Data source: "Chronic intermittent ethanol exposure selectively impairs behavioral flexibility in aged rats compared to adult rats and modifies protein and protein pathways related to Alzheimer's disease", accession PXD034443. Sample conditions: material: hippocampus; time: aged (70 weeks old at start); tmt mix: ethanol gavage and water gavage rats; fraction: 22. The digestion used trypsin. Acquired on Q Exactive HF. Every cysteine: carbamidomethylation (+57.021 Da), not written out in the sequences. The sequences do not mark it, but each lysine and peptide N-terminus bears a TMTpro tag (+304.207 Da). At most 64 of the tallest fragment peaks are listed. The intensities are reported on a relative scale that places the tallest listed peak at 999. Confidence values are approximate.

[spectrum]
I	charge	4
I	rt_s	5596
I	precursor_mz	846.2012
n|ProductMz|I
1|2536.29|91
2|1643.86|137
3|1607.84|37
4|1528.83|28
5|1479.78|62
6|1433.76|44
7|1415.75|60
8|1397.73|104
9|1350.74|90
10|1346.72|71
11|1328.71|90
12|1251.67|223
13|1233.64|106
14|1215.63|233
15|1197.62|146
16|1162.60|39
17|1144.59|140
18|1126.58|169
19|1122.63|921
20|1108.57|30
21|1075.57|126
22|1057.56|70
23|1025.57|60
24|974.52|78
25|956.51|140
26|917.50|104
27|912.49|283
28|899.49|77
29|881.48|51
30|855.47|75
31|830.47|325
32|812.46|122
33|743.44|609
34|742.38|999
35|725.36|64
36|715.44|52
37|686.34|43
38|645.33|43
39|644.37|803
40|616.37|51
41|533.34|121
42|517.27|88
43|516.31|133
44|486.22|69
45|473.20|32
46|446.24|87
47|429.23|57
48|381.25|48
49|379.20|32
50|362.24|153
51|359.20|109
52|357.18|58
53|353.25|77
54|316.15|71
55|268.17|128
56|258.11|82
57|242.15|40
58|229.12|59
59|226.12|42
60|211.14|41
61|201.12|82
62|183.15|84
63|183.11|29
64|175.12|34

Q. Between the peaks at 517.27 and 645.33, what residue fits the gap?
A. Spacing 128.06 -> glutamine (Q), residue mass 128.06.

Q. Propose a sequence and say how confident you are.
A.
- GPGQVSSGTSALSLDLQEVEPLGLPQASPSR | confident, 99%

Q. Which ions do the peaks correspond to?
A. 175.12 y1; 359.20 y3; 446.24 y4; 517.27 y5; 645.33 y6; 742.38 y7; 855.47 y8; 912.49 y9; 1025.57 y10; 1122.63 y11; 1251.67 y12; 1350.74 y13; 1479.78 y14; 1607.84 y15; 362.24 b1; 516.31 b3; 644.37 b4; 743.44 b5; 830.47 b6; 917.50 b7; 974.52 b8; 1075.57 b9; 1162.60 b10; 1233.64 b11; 1346.72 b12; 1433.76 b13; 725.36 y7-NH3; 812.46 b6-H2O; 899.49 b7-H2O; 956.51 b8-H2O; 1057.56 b9-H2O; 1144.59 b10-H2O; 1215.63 b11-H2O; 1328.71 b12-H2O; 1415.75 b13-H2O; 1528.83 b14-H2O; 1643.86 b15-H2O; 616.37 a4; 715.44 a5; 183.11 int. LS-H2O; 183.15 int. PL-CO; 201.12 int. LS; 211.14 int. PL; 226.12 int. PQ; 229.12 int. LD; 242.15 int. LQ; 258.11 int. QE; 268.17 int. PLG; 316.15 int. SLD; 357.18 int. DLQ; 381.25 int. PLGL; 429.23 int. LSLD; 486.22 int. DLQE

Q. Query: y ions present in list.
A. y1, y3, y4, y5, y6, y7, y8, y9, y10, y11, y12, y13, y14 and y15.

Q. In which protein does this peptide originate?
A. Enhancer of mRNA-decapping protein 4 (Edc4, Q3ZAV8), residues 701 to 731.

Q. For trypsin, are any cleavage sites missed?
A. No.

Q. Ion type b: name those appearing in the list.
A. b1, b3, b4, b5, b6, b7, b8, b9, b10, b11, b12 and b13.